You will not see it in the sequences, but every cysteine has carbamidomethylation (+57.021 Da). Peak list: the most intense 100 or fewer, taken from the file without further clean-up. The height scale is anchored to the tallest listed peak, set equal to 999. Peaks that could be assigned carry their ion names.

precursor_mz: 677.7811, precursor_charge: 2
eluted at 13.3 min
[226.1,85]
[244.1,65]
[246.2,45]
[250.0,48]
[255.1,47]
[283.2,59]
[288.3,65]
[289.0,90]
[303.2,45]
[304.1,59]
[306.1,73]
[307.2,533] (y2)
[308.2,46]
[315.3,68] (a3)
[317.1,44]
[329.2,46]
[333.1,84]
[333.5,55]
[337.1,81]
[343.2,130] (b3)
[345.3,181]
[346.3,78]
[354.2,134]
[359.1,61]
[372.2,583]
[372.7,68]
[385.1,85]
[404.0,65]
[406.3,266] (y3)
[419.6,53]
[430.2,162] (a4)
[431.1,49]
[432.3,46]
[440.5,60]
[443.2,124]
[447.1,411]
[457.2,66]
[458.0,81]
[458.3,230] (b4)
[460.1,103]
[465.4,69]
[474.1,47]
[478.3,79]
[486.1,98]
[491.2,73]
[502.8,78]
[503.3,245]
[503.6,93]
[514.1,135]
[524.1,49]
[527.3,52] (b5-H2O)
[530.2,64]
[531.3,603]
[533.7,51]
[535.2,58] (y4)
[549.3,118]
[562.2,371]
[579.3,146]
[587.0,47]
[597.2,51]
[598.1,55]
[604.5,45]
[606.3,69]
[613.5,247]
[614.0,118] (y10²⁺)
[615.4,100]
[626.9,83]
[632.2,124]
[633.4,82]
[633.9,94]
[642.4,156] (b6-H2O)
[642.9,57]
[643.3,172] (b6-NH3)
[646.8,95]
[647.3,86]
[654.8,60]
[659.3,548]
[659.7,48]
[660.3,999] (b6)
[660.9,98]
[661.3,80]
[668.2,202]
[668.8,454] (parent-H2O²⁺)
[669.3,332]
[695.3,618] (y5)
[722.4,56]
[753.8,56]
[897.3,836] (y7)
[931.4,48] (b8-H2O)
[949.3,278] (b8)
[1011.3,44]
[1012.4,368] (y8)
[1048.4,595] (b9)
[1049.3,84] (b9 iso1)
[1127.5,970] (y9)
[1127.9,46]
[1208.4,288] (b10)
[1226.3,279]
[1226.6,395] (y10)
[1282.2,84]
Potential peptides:
1. KVDDSDCEVCK | 99%
Monoisotopic mass: 1353.5541 Da; Mass error: -4.7 ppm; Share of listed intensity explained: 47%; Cleavages seen: 9 of 10; Source protein: Mesencephalic astrocyte-derived neurotrophic factor homolog (AB1Y20_011520, A0AB34IIG2); Residues: 32-42; Observed mass: 1353.548 Da; Order not shown by the fragments: S5-D6

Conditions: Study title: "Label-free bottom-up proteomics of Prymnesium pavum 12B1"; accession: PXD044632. Species sampled: Prymnesium parvum. Sample details: strain: 12B1; material: lyophilized cell pellet; extract: tryptic peptides (urea/SDS lysate). Protease for the digest: trypsin. Measured on Orbitrap Fusion (CID). Fragment tolerance: 0.5 m/z.